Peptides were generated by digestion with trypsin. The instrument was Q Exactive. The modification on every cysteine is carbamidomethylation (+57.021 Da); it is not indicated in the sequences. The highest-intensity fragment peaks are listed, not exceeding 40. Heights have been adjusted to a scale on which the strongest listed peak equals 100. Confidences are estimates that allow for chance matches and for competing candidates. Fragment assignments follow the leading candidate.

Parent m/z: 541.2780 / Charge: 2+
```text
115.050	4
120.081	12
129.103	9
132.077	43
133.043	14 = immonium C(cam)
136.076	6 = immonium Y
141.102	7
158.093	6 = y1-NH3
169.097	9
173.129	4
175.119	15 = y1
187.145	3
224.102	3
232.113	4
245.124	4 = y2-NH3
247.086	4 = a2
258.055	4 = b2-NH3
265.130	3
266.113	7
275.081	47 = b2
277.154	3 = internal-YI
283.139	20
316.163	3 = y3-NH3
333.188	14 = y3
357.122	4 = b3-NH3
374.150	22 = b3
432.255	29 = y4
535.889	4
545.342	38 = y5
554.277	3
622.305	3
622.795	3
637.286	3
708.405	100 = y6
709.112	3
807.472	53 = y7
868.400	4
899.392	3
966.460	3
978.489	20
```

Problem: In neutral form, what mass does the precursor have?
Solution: Evaluating 2 × (m/z − 1.00728) gives 1080.541 Da.

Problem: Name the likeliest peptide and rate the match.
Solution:
1) NCVYIVASR - 0.99

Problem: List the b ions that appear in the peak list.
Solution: b2 and b3.

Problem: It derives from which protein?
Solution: Caldesmon-related protein (Crtp, Q9U484), residues 277 to 285.